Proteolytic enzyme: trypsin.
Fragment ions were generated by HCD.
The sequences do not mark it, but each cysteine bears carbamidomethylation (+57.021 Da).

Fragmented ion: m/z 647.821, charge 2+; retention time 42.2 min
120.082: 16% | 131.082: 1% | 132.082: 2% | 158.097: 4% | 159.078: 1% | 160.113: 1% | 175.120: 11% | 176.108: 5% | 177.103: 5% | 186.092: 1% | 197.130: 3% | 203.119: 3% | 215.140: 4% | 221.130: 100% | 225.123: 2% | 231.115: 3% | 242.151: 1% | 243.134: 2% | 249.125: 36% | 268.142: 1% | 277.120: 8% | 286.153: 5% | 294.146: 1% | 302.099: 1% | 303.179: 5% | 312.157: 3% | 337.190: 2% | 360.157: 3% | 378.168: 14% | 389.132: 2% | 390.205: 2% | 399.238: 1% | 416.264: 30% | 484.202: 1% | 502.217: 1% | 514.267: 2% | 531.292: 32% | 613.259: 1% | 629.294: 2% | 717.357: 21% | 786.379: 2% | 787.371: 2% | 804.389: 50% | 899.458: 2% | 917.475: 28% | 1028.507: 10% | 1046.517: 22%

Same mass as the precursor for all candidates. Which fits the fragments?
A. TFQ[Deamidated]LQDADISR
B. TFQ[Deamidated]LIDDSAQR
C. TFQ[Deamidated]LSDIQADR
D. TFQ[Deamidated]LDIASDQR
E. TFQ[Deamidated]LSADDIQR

E, i.e. TFQ[Deamidated]LSADDIQR.

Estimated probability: 99%
Fragment ions: 120.082 (F immonium), 131.082 (internal SA-CO), 159.078 (internal SA), 175.120 (y1), 215.140 (internal Q[Deamidated]L-CO), 221.130 (a2), 231.115 (b2-H2O), 242.151 (internal IQ), 243.134 (internal Q[Deamidated]L), 249.125 (b2), 277.120 (internal FQ[Deamidated]), 286.153 (y2-NH3), 302.099 (internal ADD), 303.179 (y2), 360.157 (b3-H2O), 378.168 (b3), 389.132 (internal SADD), 390.205 (internal FQ[Deamidated]L), 399.238 (y3-NH3), 416.264 (y3), 514.267 (y4-NH3), 531.292 (y4), 629.294 (y5-NH3), 717.357 (y6), 786.379 (y7-H2O), 804.389 (y7), 899.458 (y8-H2O), 917.475 (y8), 1028.507 (y9-H2O), 1046.517 (y9)